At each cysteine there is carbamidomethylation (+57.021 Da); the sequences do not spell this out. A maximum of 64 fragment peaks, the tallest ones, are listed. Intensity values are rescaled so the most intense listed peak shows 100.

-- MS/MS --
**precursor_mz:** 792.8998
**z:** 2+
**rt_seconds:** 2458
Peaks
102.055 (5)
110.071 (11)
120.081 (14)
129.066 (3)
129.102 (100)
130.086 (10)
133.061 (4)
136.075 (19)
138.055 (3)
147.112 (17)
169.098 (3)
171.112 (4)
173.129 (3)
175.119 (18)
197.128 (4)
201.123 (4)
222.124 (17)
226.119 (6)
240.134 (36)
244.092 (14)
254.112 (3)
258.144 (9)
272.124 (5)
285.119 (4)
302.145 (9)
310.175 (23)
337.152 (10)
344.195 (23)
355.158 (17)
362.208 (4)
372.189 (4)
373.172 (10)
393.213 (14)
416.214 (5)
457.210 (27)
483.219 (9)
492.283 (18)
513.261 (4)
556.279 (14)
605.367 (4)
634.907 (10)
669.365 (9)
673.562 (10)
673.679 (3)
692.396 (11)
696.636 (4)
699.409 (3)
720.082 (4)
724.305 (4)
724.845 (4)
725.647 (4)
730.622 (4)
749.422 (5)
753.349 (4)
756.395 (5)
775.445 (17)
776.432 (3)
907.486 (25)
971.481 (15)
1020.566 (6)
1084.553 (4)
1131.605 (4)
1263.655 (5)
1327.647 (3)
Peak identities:
ion	m/z
y1-H2O	129.102
b2-H2O	240.134
y3	457.210
y8-CH4SO	907.486
y2	310.175
imm. Y	136.075
y4-CH4SO	492.283
b3-H2O	355.158
y1	147.112
y8	971.481
y3-CH4SO	393.213
y4	556.279
y6-CH4SO	692.396
b3	373.172
y1-NH3	130.086
b2	258.144
b4-H2O	483.219
y5	669.365
y9-CH4SO	1020.566
y11-CH4SO	1263.655
a1	102.055
int. LSQS	416.214
y6	756.395
int. KDQ	372.189
y5-CH4SO	605.367
y11	1327.647
Peptide: EKDQLSQSIVM[Oxidation]YK (confident, 99%)
Modifications: oxidation on M11
Chemical formula: C68H113N17O24S
Calculated monoisotopic mass: 1583.7865 Da
Error: -0.9 ppm
Explained intensity: 62%
Bond coverage: 9 of 12
Species: Homo sapiens
Precursor neutral mass: 1583.785 Da
Order not fixed by the main ion series: E1-K2, Q4-L5, S6-Q7

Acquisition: The sample was sourced from Homo sapiens. Recorded for this sample: material: peripheral blood mononuclear cells; treatment: inflammatory stimulation plus dexamethasone; extract: nuclear proteins; method: Q Exactive LC-MS/MS. Proteins were digested with trypsin. Fragmentation technique: HCD.